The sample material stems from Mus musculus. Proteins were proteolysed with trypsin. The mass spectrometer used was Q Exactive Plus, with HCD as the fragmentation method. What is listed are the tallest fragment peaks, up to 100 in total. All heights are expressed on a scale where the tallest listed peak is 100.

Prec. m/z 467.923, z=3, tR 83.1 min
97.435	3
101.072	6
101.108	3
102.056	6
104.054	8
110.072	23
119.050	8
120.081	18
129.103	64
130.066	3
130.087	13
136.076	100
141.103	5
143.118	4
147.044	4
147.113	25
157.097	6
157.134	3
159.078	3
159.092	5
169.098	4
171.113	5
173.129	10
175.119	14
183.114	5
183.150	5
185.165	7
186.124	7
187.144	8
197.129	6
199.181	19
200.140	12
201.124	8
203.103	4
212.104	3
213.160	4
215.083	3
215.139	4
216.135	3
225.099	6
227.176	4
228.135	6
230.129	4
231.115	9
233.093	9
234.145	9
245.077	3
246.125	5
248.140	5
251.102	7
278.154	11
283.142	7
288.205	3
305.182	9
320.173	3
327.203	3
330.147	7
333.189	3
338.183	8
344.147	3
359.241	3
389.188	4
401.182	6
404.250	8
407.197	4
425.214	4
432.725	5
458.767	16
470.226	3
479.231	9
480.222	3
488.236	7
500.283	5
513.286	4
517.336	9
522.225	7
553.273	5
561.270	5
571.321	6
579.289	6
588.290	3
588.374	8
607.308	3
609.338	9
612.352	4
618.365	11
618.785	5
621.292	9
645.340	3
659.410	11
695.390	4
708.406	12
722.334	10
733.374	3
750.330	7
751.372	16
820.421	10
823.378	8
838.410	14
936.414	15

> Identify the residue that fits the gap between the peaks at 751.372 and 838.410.
They sit 87.038 apart, and that matches serine (S) (residue mass 87.032).

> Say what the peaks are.
175.119: y(1), 333.189: y(3), 553.273: y(5), 751.372: y(7), 838.410: y(8), 488.236: y(9)(2+), 588.290: y(11)(2+), 227.176: b(2), 479.231: y(4)-NH3, 733.374: y(7)-H2O, 579.289: y(11)-H2O(2+), 199.181: a(2), 320.173: int. SLH-H2O, 338.183: int. SLH, 425.214: int. SLHS, 110.072: imm. H, 136.076: imm. Y

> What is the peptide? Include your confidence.
LLSLHSPTGYGTR (firm)
Further peaks fit a co-eluting peptide: QFAALVASK/2 at m/z 467.77, with 147.113: y(1), 234.145: y(2), 305.182: y(3), 404.250: y(4), 517.336: y(5), 588.374: y(6), 659.410: y(7)